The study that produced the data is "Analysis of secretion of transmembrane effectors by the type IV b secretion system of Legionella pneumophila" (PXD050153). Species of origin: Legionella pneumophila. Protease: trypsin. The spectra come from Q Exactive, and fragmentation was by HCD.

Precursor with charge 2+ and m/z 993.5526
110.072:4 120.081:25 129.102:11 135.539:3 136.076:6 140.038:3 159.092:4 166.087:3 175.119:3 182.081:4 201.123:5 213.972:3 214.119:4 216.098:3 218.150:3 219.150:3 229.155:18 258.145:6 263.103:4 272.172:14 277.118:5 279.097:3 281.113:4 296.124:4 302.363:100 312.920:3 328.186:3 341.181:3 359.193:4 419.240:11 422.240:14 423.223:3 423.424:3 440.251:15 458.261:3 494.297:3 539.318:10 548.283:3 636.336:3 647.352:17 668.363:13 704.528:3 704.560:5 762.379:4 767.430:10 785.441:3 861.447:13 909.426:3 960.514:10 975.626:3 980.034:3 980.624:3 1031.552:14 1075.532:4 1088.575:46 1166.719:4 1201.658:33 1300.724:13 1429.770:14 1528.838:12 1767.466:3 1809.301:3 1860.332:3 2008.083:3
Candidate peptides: {"SLGTVVEVIGAVVDVEFPR": "99%"}
Mods: none | Molecular formula: C90H148N22O28 | Precursor mass error: +3.7 ppm | Intensity explained: 55% | Protein: ATP synthase subunit beta (atpD, Q5ZRA1) | Protein's organism: Legionella pneumophila | Measured neutral mass: 1985.091 Da
Peak assignments:
175.119,y1
272.172,y2
419.240,y3
548.283,y4
647.352,y5
762.379,y6
861.447,y7
960.514,y8
1031.552,y9
1088.575,y10
1201.658,y11
1300.724,y12
1429.770,y13
1528.838,y14
201.123,b2
258.145,b3
359.193,b4
458.261,b5
785.441,b8
341.181,b4-H2O
440.251,b5-H2O
539.318,b6-H2O
668.363,b7-H2O
767.430,b8-H2O
277.118,int EF
328.186,int VVE
120.081,Imm-F